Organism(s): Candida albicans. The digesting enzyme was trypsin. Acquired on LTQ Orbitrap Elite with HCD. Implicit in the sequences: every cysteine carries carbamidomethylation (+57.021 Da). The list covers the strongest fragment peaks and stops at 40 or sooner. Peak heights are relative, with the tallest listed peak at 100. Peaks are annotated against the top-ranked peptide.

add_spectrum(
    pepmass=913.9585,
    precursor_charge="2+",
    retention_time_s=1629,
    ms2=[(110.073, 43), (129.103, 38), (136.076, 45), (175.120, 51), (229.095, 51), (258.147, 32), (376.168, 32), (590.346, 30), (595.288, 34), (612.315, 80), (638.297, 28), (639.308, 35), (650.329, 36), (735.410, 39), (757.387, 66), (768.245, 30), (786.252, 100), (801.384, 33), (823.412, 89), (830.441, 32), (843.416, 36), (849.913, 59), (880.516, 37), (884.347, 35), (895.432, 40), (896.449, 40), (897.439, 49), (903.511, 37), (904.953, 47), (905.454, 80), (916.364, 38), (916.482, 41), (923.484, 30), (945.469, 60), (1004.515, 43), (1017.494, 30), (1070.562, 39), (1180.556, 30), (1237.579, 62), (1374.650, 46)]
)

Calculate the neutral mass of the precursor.
1825.902 Da = 2 × (m/z − 1.00728).

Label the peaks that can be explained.
823.412 y(7)
612.315 y(5)
905.454 precursor-NH3 2+
1237.579 y(11)
849.913 y(15) 2+
175.120 y(1)
904.953 precursor-H2O 2+
1374.650 y(12)
136.076 imm. Y
1004.515 b(9)
110.073 imm. H
595.288 y(5)-NH3
801.384 y(14) 2+
1017.494 y(9)
1180.556 y(10)
590.346 b(5)

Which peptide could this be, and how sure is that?
#1 KPNLHGYGHPNPPNER [99%]

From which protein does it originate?
non-specific serine/threonine protein kinase (FOB64_000203, A0A8H6C375), residues 343 to 358.

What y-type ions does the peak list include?
y1, y5, y7, y9, y10, y11, y12, y14 and y15.

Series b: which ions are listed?
b5 and b9.